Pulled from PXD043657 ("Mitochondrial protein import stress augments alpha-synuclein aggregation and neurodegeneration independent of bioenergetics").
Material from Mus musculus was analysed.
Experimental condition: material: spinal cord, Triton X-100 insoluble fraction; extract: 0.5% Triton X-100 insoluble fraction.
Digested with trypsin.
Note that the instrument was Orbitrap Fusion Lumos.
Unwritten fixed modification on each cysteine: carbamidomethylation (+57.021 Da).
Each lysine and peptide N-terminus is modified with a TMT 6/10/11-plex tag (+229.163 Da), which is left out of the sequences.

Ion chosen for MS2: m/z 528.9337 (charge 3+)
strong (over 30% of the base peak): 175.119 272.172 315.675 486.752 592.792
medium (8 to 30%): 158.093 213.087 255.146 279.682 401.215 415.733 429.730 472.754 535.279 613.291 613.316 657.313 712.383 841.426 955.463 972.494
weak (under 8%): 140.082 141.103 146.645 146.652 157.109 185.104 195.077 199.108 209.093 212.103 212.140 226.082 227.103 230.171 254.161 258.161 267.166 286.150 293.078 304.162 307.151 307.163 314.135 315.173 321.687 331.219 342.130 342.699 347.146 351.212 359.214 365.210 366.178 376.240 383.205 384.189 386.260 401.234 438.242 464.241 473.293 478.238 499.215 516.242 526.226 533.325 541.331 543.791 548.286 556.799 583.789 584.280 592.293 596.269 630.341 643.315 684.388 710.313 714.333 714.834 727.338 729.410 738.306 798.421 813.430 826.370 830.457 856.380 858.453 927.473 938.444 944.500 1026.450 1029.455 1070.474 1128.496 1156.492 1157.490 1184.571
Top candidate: ERDVENPDEPR [0.99]
PTMs: only the fixed ones
Theoretical neutral mass: 1583.7743 Da
Share of listed intensity explained: 77%
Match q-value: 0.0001
From protein: Rab3 GTPase-activating protein non-catalytic subunit (Rab3gap2, Q8BMG7)
Residues: 960-970
Observed mass: 1583.779 Da
Order not fixed by the main ion series: none
Fragment annotation:
272.17	y2+
592.79	b8++
175.12	y1+
486.75	b6++
315.68	b3++
613.32	b3-NH3+
255.15	y2-NH3+
429.73	b5++
401.22	y3+
213.09	int(PD)
712.38	b4-NH3+
972.49	b6+
657.31	b9++
841.43	b5-NH3+
535.28	b7++
158.09	y1-NH3+
613.29	y5+
727.34	y6+
383.21	y3-H2O+
478.24	b6-NH3++
307.15	y5++
630.34	b3+
516.24	y4+
858.45	b5+
258.16	b2++
230.17	intact tag
359.21	b1+
342.13	int(PDE)
944.50	a6+
254.16	y2-H2O+
1070.47	y9+
830.46	a5+
1184.57	b8+
856.38	y7+
584.28	b8-NH3++
729.41	b4+
583.79	b8-H2O++
710.31	y6-NH3+
209.09	int(EP-H2O)
331.22	a1+
212.10	int(NP)
499.22	y4-NH3+
596.27	y5-NH3+
227.10	int(EP)
384.19	y3-NH3+
199.11	int(EP-CO)
157.11	y1-H2O+
307.16	b3-NH3++
365.21	b4++